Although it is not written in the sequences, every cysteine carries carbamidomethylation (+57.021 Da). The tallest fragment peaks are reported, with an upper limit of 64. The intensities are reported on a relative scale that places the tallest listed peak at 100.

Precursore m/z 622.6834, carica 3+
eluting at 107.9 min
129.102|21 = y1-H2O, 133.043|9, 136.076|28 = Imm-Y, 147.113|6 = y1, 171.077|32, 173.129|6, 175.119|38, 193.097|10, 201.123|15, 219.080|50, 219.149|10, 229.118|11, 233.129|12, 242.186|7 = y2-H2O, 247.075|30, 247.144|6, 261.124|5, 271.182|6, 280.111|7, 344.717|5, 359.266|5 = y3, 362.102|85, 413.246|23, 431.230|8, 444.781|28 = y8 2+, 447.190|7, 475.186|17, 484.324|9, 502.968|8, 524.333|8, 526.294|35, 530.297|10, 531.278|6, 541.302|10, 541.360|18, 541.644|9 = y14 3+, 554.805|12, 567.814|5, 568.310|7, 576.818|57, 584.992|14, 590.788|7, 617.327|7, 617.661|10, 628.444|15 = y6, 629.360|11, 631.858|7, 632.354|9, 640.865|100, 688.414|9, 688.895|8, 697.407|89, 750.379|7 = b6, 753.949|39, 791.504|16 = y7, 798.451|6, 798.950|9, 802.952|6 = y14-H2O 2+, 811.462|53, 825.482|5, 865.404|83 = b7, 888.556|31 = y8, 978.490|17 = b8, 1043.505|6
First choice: SRYTLEDIPYGLVVIK - 0.90
PTMs: none
Molecular formula: C87H140N20O25
Monoisotopic mass: 1865.0299 Da
Mass error: -0.8 ppm
Cleavages seen: 8 of 15

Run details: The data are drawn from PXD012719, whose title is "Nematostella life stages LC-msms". Source organism: Nematostella vectensis. Digestion of the proteins employed trypsin. Fragmentation: HCD; instrument: Q Exactive.